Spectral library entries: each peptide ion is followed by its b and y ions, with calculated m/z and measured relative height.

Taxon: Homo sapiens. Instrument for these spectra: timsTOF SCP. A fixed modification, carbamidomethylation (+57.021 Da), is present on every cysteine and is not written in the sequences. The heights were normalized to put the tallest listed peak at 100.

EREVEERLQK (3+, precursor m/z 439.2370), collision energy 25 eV
272.68 27 y4++
286.15 14 b2+
322.16 28 b5++
337.20 29 y5++
388.26 24 y3+
415.19 21 b3+
464.73 29 b7++
514.26 10 b4+
515.78 20 y8++
521.27 47 b8++
544.36 3 y4+
585.30 100 b9++
593.83 13 y9++
643.30 22 b5+
673.40 19 y5+
772.35 29 b6+
802.44 18 y6+

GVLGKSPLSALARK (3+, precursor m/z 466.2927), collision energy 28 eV
374.25 72 y3+
455.30 100 b5+
542.33 40 b6+
558.37 53 y5+
620.89 45 y12++
645.40 37 y6+
670.42 48 y13++
758.49 31 y7+
855.54 98 y8+

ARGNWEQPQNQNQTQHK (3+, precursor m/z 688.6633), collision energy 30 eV
357.67 18 b6++
513.28 72 y4+
585.29 69 b5+
611.80 78 y10++
675.83 100 y11++
714.33 42 b6+
755.38 46 y6+
842.39 49 b7+
997.48 19 y8+
1222.59 8 y10+

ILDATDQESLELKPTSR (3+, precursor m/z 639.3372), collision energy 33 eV
227.18 74 b2+
342.20 55 b3+
363.20 39 y3+
460.25 54 y4+
514.29 43 b5+
588.35 28 y5+
629.31 49 b6+
644.35 92 y11++
701.43 30 y6+
701.86 62 y12++
787.90 100 y14++
830.47 32 y7+
845.42 49 y15++
901.96 86 y16++
1030.59 90 y9+
1159.63 30 y10+
1402.72 53 y12+

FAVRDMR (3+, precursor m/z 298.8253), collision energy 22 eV
289.15 28 y4++
306.16 85 y2+
338.68 50 y5++
374.20 100 y6++
421.19 43 y3+
577.29 21 y4+

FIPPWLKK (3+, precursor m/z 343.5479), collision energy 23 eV
336.22 100 y5++
384.74 76 y6++
388.29 69 y3+
574.37 72 y4+
671.42 60 y5+

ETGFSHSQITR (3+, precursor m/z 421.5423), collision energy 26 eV
276.17 57 y2+
371.20 49 y6++
389.25 40 y3+
414.72 100 y7++
488.25 78 y8++
516.76 94 y9++
517.31 49 y4+
567.29 59 y10++
604.34 93 y5+
741.40 6 y6+
828.43 32 y7+

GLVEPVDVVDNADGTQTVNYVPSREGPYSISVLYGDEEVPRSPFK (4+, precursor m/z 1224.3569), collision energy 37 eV
270.18 99 b3+
399.22 100 b4+
595.34 91 b6+
710.37 97 b7+
809.44 63 b8+

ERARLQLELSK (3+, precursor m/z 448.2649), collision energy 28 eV
234.14 55 y2+
313.69 68 b5++
377.72 57 b6++
434.26 84 b7++
476.27 15 y4+
498.78 100 b8++
513.29 28 b4+
529.32 71 y9++
555.32 70 b9++
589.36 29 y5+
598.84 51 b10++
717.41 40 y6+

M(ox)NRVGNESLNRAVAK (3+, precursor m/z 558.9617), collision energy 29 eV
388.26 40 y4+
409.18 66 b7++
429.76 100 y8++
544.36 58 y5+
574.28 42 b5+
579.81 68 y11++
629.35 49 y12++
658.40 37 y6+
679.83 22 b12++
688.32 53 b6+
729.37 49 b13++
764.89 60 b14++
858.52 25 y8+
904.39 60 b8+

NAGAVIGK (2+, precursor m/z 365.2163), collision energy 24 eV
317.22 83 y3+
416.29 61 y4+
487.32 100 y5+
544.35 38 y6+
615.38 80 y7+

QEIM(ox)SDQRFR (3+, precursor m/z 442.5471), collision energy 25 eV
303.68 57 y4++
322.19 47 y2+
361.19 9 y5++
404.71 67 y6++
478.22 100 y7++
502.73 48 b8++
534.77 64 y8++
599.29 41 y9++
606.35 28 y4+
721.37 26 y5+
955.44 28 y7+